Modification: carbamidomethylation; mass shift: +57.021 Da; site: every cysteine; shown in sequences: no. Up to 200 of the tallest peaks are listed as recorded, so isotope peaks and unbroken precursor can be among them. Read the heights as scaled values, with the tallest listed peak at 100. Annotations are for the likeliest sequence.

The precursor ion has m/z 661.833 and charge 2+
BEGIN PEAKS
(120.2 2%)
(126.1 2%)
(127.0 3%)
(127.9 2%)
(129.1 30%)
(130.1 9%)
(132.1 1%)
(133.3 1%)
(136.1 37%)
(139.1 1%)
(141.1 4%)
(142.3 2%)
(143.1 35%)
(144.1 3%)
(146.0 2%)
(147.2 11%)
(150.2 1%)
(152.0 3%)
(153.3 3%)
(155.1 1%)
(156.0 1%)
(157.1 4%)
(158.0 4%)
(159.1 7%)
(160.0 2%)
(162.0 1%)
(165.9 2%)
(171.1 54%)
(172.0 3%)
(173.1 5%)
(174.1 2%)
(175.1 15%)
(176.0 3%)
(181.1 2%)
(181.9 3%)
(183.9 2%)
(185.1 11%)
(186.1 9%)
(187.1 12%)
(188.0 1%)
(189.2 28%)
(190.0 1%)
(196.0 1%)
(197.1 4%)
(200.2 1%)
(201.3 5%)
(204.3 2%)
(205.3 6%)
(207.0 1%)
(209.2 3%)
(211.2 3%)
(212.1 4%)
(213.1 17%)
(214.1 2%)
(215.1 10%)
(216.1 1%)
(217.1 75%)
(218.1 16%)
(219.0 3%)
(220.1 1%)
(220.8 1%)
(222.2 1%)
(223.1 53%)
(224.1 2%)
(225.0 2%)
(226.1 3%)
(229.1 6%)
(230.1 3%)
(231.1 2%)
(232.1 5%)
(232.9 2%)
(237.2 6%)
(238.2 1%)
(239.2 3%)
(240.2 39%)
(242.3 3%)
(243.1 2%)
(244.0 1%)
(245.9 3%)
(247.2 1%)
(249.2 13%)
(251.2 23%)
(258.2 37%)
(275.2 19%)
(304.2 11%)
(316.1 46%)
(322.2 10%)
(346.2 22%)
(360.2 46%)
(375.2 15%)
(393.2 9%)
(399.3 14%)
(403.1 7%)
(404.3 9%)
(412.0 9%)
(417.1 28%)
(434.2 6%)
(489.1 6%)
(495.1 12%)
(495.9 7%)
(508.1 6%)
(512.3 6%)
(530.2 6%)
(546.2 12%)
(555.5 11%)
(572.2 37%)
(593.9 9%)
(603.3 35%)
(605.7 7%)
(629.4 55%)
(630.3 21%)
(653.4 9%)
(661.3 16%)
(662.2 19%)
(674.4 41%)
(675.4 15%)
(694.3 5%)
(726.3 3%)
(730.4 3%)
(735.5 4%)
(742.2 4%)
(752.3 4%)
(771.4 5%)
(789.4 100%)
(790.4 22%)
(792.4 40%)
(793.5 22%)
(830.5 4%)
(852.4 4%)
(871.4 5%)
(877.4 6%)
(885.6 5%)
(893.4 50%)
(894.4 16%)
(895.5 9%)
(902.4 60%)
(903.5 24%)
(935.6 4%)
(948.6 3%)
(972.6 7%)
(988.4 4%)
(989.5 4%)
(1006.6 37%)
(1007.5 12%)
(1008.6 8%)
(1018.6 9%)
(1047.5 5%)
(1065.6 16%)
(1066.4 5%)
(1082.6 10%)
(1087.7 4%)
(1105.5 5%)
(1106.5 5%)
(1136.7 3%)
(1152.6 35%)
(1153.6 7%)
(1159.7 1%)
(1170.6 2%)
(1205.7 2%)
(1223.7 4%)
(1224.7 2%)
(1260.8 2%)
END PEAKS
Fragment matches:
147.2,y1 +K
218.1,y2 +A
275.2,y3 +G
346.2,y4 +A
417.1,y5 +A
546.2,y6 +E
603.3,y7 +G
674.4,y8 +A
789.4,y9 +D
902.4,y10 +I
1065.6,y11 +Y
1152.6,y12 +S
171.1,b2 +VA
258.2,b3 +S
1105.5,b12
129.1,y1-18
399.3,y5-18
771.4,y9-18
1047.5,y11-18
240.2,b3-18
403.1,b4-18
143.1,a2
393.2,a4
136.1,immonium Y
675.4,y8 isotope
790.4,y9 isotope
903.5,y10 isotope
1066.4,y11 isotope
1153.6,y12 isotope
Candidate sequences:
1. VASYIDAGEAAGAK [0.99]
Matched intensity: 40%; Bond coverage: 12 of 13; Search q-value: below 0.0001; Protein match: methylmalonate-semialdehyde dehydrogenase (CoA acylating) (MSMEI_2387, I7FBH2); Taxon: Mycolicibacterium smegmatis; Neutral mass: 1321.651 Da; Order taken from the database: V1-A2

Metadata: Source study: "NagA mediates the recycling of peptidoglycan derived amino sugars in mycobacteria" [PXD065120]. Derived from Mycolicibacterium smegmatis. Recorded for this sample: material: whole cells; medium: Middlebrook 7H9; time: mid-exponential phase (OD600 0.8); genotype: nagA deletion mutant. The sample was digested using trypsin. Instrument: Orbitrap Fusion. Fragment tolerance: 0.5 m/z.